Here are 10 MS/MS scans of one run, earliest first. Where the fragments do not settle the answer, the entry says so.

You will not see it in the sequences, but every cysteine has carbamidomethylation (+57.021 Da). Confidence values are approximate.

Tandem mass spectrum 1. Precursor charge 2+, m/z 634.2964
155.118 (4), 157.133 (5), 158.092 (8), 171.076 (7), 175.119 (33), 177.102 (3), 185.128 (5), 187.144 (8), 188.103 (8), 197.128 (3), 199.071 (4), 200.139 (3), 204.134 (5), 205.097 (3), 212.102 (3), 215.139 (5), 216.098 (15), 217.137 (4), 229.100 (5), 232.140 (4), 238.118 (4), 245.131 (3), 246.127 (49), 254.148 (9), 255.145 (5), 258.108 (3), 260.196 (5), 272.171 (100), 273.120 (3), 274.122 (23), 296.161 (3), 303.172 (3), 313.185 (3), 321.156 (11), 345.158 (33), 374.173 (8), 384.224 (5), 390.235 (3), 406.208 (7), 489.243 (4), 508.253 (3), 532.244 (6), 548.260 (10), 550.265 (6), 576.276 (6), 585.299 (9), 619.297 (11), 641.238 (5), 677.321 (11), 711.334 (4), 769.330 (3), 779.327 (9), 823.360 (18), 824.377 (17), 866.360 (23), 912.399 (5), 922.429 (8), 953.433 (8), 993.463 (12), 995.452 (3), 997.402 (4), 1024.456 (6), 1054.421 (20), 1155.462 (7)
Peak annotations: 204.134 y2, 390.235 y4, 550.265 y5, 823.360 y8, 922.429 y9, 993.463 y10, 274.122 b2, 345.158 b3, 246.127 a2
Ranking:
1) CLAVGTDCSVGK selected as M+1: 99%

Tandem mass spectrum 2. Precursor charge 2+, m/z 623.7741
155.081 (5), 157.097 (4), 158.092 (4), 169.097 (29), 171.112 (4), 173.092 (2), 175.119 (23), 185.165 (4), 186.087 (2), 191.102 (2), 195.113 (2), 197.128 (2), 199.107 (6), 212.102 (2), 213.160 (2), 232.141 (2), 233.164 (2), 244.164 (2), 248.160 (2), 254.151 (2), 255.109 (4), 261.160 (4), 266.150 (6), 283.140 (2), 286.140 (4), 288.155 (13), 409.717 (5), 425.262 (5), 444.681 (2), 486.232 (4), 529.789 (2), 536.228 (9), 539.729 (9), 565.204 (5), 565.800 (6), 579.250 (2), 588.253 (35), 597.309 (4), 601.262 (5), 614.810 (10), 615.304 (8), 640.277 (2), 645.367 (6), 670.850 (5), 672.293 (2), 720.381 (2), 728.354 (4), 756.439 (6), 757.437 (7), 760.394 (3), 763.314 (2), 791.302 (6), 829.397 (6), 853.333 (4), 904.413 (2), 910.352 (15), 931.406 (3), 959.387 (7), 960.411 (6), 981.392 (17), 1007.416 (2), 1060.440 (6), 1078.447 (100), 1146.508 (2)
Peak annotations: 191.102 y2, 288.155 y3, 536.228 y5, 853.333 y8, 910.352 y9, 981.392 y10, 1078.447 y11, 169.097 b2, 266.150 b3, 959.387 b10, 173.092 y2-18, 1060.440 y11-18, 171.112 internal PT-28, 186.087 internal AGG, 195.113 internal PP, 199.107 internal PT, 283.140 internal PAGG
Ranking:
1) APPAGGMEPEPTA with a sodium ion in place of a proton (+21.982 Da) (unlocalised): 90%

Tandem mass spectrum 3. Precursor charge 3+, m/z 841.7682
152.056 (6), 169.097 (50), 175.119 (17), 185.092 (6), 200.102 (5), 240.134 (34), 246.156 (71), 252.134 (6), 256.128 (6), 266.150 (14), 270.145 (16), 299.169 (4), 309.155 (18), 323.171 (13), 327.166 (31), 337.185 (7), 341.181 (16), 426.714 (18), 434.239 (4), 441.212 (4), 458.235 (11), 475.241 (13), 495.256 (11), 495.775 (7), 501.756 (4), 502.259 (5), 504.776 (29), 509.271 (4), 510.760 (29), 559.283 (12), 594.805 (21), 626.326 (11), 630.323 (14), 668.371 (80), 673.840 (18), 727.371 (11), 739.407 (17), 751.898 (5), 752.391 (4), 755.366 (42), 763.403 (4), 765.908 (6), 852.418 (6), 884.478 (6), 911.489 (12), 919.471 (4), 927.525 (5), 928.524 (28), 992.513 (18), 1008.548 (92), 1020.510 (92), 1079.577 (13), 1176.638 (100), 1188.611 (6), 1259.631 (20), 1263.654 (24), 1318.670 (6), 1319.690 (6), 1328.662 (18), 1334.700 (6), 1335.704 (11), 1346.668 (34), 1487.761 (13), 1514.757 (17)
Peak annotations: 175.119 y1, 246.156 y2, 458.235 y4, 668.371 y6, 739.407 y7, 911.489 y9, 1008.548 y10, 504.776 y10(2+), 1079.577 y11, 1176.638 y12, 1263.654 y13, 1334.700 y14, 751.898 y16(2+), 884.478 y19(2+), 270.145 b3, 626.326 b6, 755.366 b7, 852.418 b8, 426.714 b8(2+), 475.241 b9(2+), 1020.510 b10, 510.760 b10(2+), 559.283 b11(2+), 1188.611 b12, 594.805 b12(2+), 1259.631 b13, 630.323 b13(2+), 1346.668 b14, 673.840 b14(2+), 1514.757 b16, 441.212 y4-17, 495.775 y10-18(2+), 252.134 b3-18, 501.756 b10-18(2+), 1328.662 b14-18, 727.371 a7, 992.513 a10, 1318.670 a14, 169.097 internal PA, 185.092 internal SP, 240.134 internal APA, 256.128 internal ASP, 266.150 internal PPA, 327.166 internal PAAS, 337.185 internal PAPA, 341.181 internal APAT, 434.239 internal PPAPA, 495.256 internal PAPAAS, 509.271 internal PAPATA, 502.259 b10-18(2+) iso1, 1335.704 y14 iso1
Ranking:
1) TPARAEEPPAPAASPAPATAPLPDAR selected as M+1: 99%

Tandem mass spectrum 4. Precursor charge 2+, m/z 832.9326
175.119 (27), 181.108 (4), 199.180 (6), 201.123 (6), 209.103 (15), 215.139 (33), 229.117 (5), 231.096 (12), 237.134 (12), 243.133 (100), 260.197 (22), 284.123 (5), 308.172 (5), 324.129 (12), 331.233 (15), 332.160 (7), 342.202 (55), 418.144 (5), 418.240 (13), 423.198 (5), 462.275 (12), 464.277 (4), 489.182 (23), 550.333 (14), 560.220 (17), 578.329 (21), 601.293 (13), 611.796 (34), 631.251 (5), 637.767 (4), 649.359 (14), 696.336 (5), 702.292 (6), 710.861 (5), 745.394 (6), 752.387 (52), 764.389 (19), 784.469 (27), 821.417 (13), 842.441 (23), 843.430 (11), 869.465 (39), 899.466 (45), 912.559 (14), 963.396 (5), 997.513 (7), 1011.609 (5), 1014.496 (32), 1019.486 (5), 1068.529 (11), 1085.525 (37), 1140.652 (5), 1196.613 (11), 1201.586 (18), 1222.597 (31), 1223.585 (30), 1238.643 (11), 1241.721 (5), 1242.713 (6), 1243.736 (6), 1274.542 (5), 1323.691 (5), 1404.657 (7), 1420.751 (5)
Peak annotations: 260.197 y2, 331.233 y3, 462.275 y4, 745.394 y7, 842.441 y8, 899.466 y9, 1014.496 y10, 1085.525 y11, 1222.597 y12, 611.796 y12(2+), 710.861 y14(2+), 243.133 b2, 342.202 b3, 578.329 b5, 649.359 b6, 764.389 b7, 821.417 b8, 1201.586 b12, 601.293 b12(2+), 997.513 b10-18, 215.139 a2, 550.333 a5, 181.108 internal HA-28, 201.123 internal EV-28, 209.103 internal HA, 229.117 internal EV, 237.134 internal VH, 284.123 internal PGE, 308.172 internal VHA, 324.129 internal HAD, 423.198 internal VHAD
Ranking:
1) LEVVHADGPPGEMALK selected as M+2: 99%

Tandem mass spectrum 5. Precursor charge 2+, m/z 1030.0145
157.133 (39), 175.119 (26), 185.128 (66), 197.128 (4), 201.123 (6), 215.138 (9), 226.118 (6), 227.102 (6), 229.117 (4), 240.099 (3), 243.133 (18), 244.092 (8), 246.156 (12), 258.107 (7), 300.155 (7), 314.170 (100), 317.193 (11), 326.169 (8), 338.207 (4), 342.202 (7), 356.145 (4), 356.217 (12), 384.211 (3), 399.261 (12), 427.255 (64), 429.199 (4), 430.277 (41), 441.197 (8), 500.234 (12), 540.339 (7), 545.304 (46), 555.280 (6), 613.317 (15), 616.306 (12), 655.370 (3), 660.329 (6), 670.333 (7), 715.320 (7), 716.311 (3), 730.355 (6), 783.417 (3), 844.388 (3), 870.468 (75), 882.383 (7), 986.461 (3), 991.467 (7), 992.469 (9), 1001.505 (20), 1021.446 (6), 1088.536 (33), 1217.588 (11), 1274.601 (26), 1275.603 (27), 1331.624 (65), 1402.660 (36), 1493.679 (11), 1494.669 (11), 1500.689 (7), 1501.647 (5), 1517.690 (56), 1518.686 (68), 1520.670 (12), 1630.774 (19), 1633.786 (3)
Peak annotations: 175.119 y1, 246.156 y2, 317.193 y3, 430.277 y4, 545.304 y5, 660.329 y6, 870.468 y8, 1001.505 y9, 1088.536 y10, 1217.588 y11, 1274.601 y12, 1331.624 y13, 1402.660 y14, 1517.690 y15, 1630.774 y16, 185.128 b2, 314.170 b3, 427.255 b4, 540.339 b5, 655.370 b6, 783.417 b8, 157.133 a2, 399.261 a4, 201.123 internal ID-28, 215.138 internal IE-28, 229.117 internal ID, 243.133 internal IE, 244.092 internal DAG, 300.155 internal IDA, 326.169 internal PLD, 338.207 internal IEL-18, 342.202 internal LID, 356.217 internal IEL, 441.197 internal PLDD, 1275.603 y12 iso1, 1518.686 y15 iso1
Ranking:
1) AIELIDAGGESMPLDDLAAR selected as M+2: 99%

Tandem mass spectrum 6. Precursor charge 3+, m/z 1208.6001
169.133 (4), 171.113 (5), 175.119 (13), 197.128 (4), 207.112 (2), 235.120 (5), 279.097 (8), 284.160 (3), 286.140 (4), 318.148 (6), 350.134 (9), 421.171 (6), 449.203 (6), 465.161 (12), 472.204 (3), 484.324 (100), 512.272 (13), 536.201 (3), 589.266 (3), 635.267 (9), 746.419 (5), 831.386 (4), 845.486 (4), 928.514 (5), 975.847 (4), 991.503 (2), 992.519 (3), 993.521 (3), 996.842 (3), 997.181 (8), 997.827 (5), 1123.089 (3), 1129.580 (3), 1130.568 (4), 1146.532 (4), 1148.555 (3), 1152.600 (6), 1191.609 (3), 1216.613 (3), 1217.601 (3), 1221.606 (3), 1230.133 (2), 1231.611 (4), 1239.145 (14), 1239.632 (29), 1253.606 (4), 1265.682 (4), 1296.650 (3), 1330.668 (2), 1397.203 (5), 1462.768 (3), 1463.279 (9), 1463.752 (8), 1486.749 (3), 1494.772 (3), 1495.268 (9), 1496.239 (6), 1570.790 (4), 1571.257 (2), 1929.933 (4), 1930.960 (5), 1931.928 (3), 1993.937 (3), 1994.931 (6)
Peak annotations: 175.119 y1, 484.324 y4, 746.419 y6, 845.486 y7, 992.519 y8, 1129.580 y9, 1216.613 y10, 993.521 y18(2+), 1239.145 y22(2+), 1296.650 y23(2+), 1494.772 y27(2+), 171.113 b2, 449.203 b4, 635.267 b6, 831.386 b8, 1146.532 b11, 1230.133 y22-18(2+), 1462.768 y27-64(2+), 169.133 internal PV-28, 197.128 internal PV, 235.120 internal PH, 279.097 internal YD, 284.160 internal PVS, 350.134 internal AYD, 421.171 internal AYDA, 465.161 internal YDAD, 512.272 internal PVSLD, 1463.279 y27-64(2+) iso1, 1495.268 y27(2+) iso1
Ranking:
1) VAYDADPVSLDPHEQLSGGTLQLSHM[Oxidation]VFDPLVR selected as M+1: 85%

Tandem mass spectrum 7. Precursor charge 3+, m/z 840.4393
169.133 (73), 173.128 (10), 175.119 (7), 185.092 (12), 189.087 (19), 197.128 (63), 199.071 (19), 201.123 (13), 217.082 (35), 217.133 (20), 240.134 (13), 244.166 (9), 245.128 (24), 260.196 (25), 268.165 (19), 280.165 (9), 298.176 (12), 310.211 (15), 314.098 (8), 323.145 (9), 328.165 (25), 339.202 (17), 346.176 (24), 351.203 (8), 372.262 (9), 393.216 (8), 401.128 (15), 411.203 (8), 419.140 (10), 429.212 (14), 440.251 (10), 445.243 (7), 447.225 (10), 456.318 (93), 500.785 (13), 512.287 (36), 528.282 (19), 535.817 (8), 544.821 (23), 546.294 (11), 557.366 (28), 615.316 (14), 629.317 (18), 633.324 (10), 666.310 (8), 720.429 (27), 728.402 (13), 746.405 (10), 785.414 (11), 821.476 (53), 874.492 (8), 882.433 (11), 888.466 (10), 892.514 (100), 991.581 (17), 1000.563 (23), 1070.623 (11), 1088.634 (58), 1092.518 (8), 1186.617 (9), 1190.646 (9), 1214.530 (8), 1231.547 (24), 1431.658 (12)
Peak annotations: 260.196 y2, 456.318 y4, 557.366 y5, 720.429 y6, 821.476 y7, 892.514 y8, 991.581 y9, 1088.634 y10, 544.821 y10(2+), 201.123 b2, 298.176 b3, 445.243 b4, 546.294 b5, 746.405 b7, 1431.658 b14, 1070.623 y10-18, 535.817 y10-18(2+), 280.165 b3-18, 528.282 b5-18, 728.402 b7-18, 882.433 b9-18, 173.128 a2, 169.133 internal PV-28, 185.092 internal SP, 189.087 internal SE-28, 197.128 internal PV, 199.071 internal SE-18, 217.082 internal SE, 217.133 internal PF-28, 245.128 internal PF, 268.165 internal PVA, 310.211 internal PVI, 328.165 internal PFT-18, 346.176 internal PFT, 419.140 internal SESD, 447.225 internal PFTT, 633.324 internal PVATYT
Ranking:
1) LSPFTTVN[Ammonia-loss]GISESDPVATYTPVIK: 70%

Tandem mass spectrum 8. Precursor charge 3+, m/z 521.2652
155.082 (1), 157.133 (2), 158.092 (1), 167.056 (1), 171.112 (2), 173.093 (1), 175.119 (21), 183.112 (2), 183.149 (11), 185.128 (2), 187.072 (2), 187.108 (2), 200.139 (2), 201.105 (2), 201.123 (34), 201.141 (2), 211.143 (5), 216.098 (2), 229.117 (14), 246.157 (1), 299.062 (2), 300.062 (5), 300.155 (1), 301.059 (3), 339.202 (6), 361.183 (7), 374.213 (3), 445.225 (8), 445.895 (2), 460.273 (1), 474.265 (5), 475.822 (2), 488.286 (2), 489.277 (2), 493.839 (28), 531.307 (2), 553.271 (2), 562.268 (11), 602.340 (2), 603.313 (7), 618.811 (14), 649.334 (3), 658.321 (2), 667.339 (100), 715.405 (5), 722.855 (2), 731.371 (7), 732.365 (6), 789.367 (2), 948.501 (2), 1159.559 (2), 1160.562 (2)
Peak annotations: 175.119 y1, 361.183 y3, 474.265 y4, 603.313 y5, 562.268 y10(2+), 618.811 y11(2+), 667.339 y12(2+), 445.225 y12(3+), 229.117 b2, 158.092 y1-17, 553.271 y10-18(2+), 722.855 y13-18(2+), 201.123 a2, 157.133 internal AL-28, 171.112 internal LG, 183.149 internal PL-28, 185.128 internal AL, 187.072 internal GE, 211.143 internal PL, 300.155 internal ELG, 339.202 internal PLQ
Ranking:
1) VEPLQALADELGER with a sodium ion in place of a proton (+21.982 Da) (unlocalised): 90%

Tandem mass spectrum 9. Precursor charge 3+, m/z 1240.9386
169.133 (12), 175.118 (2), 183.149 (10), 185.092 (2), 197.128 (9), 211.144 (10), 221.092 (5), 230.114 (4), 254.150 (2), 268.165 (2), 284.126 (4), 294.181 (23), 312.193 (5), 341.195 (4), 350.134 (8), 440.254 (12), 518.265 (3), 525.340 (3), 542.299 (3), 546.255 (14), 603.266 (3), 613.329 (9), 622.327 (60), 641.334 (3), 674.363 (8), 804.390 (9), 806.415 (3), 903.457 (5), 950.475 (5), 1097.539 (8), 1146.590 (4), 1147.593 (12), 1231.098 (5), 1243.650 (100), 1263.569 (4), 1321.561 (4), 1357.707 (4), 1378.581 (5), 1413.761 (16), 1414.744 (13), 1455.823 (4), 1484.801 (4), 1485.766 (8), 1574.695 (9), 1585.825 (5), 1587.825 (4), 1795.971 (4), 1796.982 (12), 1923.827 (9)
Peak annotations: 341.195 y3, 440.254 y4, 674.363 y6, 950.475 y8, 1146.590 y10, 1243.650 y11, 622.327 y11(2+), 1413.761 y13, 1484.801 y14, 1585.825 y15, 1795.971 y17, 221.092 b2, 350.134 b3, 546.255 b5, 603.266 b6, 1923.827 b19, 613.329 y11-18(2+), 169.133 internal PV-28, 183.149 internal PL-28, 185.092 internal PS, 197.128 internal PV, 211.144 internal PL, 230.114 internal GAT, 254.150 internal PVG, 268.165 internal GLP, 284.126 internal GEP, 294.181 internal PPV, 312.193 internal PLT, 1147.593 y10 iso1, 1796.982 y17 iso1
Ranking:
1) YGEPVGPSTCTLTESGATDPLTAGLPPVFEAYVGHK selected as M+2: 90%

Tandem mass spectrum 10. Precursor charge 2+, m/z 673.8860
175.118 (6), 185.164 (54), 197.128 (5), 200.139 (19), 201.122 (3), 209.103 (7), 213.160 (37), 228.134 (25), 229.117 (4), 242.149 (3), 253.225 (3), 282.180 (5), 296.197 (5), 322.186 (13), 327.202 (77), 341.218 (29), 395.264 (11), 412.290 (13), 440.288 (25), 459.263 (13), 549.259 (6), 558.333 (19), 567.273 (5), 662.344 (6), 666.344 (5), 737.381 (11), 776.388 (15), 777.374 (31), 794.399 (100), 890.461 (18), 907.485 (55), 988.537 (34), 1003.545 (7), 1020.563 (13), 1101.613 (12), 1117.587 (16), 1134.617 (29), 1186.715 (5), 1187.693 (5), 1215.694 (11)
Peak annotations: 567.273 y5, 666.344 y6, 737.381 y7, 794.399 y8, 907.485 y9, 1020.563 y10, 1134.617 y11, 213.160 b2, 327.202 b3, 440.288 b4, 988.537 b10, 1101.613 b11, 228.134 y2-18, 229.117 y2-17, 341.218 y3-18, 549.259 y5-18, 776.388 y8-18, 777.374 y8-17, 890.461 y9-17, 1003.545 y10-17, 1117.587 y11-17, 185.164 a2, 412.290 a4, 242.149 internal IGA
Ranking:
1) VLNLIGAVADILN, carrying a sodium ion in place of a proton (+21.982 Da) at an undetermined site: 90%

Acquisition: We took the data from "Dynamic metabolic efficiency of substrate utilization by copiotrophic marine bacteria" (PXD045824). Species in the dataset: Alteromonas macleodii and Ruegeria pomeroyi DSS-3. The sample: strain: DSS-3; material: cells; medium: acetate. The proteins underwent trypsin digestion. Acquisition instrument: Orbitrap Fusion.